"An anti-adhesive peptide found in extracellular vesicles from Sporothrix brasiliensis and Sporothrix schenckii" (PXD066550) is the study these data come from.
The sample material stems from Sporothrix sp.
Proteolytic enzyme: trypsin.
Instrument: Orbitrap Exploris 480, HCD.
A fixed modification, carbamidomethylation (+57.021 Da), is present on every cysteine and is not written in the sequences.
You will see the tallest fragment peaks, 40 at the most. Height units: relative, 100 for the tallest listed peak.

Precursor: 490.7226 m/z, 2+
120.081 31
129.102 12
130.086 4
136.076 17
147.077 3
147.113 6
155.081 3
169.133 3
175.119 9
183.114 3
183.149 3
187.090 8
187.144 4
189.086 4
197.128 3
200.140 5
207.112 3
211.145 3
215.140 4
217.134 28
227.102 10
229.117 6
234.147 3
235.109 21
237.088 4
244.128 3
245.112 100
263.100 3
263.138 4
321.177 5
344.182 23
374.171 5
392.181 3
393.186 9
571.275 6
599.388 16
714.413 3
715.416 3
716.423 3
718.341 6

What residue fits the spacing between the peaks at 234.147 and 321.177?
The gap comes to 87.030. The residue that fits is serine (S), residue mass 87.032.

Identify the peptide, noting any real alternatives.
* DFFSYSSK 98%

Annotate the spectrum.
120.081 (immonium F), 129.102 (y_1-18), 130.086 (y_1-17), 136.076 (immonium Y), 147.113 (y_1), 234.147 (y_2), 235.109 (a_2), 263.100 (b_2), 321.177 (y_3), 571.275 (y_5), 718.341 (y_6)

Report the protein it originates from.
TAT-binding protein-like protein 7, AAA ATPase (YTA7, A0ABP0BFK1, Sporothrix eucalyptigena), residues 1109 to 1116.

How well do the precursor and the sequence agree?
Expected m/z 490.7216; deviation +2.0 ppm.